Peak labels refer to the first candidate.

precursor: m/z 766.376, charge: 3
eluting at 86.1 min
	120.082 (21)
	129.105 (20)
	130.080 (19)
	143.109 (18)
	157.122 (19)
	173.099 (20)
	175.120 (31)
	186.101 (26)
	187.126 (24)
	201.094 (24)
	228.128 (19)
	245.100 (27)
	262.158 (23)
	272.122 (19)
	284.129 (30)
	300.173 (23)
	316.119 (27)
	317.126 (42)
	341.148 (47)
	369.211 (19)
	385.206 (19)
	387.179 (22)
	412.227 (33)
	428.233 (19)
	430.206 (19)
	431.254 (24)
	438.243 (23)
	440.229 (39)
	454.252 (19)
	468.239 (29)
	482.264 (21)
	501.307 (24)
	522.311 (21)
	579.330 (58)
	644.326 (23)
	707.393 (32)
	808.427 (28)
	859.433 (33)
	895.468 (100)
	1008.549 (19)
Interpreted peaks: 175.120 is y1; 262.158 is y2; 522.311 is y4; 579.330 is y5; 707.393 is y6; 808.427 is y7; 895.468 is y8; 1008.549 is y9; 644.326 is b7; 120.082 is Imm-F
Proposed sequence: GSGLDTLGMAAEDALSTQGFLSR - very likely
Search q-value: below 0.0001
Protein: Transcriptional regulators (Cgl0121, Q8NU28)
Position in protein: 246-268
Neutral mass: 2296.106 Da

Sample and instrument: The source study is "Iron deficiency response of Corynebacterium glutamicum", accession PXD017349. Sampled organism(s): Corynebacterium glutamicum ATCC 13032. The sample: strain: ATCC 13032; genotype: wild type; material: cells; medium: glucose minimal medium; time: late exponential phase; treatment: regular iron; dose: 36 µM iron. Proteins were digested with trypsin. Spectrometer: TripleTOF 6600.